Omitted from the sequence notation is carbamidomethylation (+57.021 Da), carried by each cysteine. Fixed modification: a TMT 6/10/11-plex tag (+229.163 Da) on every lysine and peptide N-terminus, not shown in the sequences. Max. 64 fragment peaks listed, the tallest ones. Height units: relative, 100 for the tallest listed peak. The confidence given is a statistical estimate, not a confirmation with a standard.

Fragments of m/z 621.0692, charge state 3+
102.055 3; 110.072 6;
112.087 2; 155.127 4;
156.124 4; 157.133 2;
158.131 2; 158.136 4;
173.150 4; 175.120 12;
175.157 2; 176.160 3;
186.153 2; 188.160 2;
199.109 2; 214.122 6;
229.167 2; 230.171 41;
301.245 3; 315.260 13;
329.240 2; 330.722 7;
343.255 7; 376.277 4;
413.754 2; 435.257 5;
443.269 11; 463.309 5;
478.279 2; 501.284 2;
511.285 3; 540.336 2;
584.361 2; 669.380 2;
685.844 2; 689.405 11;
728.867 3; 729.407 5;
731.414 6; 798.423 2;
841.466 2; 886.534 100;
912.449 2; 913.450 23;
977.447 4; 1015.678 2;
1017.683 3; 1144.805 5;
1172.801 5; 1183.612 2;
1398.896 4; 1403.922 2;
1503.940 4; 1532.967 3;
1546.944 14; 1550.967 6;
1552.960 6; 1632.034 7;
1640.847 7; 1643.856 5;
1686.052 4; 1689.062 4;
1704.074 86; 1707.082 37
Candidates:
* VEKKPESK, probability 90%
Modified residues: only the fixed ones; Elemental formula: C73[13C]16H153N15[15N]4O22; Precursor error: +0.1 ppm; Intensity explained: 16%; Cleavages seen: 5 of 7; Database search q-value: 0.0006; Source protein: YLP motif-containing protein 1 (YLPM1, P49750); Location: 1810-1817; Neutral mass: 1860.186 Da; Order not fixed by the main ion series: P5-E6
Ions assigned: 102.055 [imm. E], 230.171 [whole tag], 301.245 [a1], 329.240 [b1], 376.277 [y1], 463.309 [y2], 689.405 [y4], 1144.805 [a4], 1172.801 [b4], 1398.896 [b6], 1403.922 [y6], 1532.967 [y7]

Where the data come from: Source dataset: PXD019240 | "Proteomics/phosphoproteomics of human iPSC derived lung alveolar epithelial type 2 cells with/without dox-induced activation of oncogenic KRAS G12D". The biological source of the sample is Homo sapiens. The sample: strain: iPSC line with NKX2-1 GFP and SFTPC tdTomato reporters; material: iPSC-derived alveolar epithelial type 2 cells; genotype: doxycycline-inducible KRAS G12D in AAVS1; extract: whole proteome; tmt mix: doxycycline vs vehicle. The proteins underwent trypsin digestion. The instrument used was Q Exactive HF-X. Fragments with a clear isotope pattern were recalculated as singly charged ions.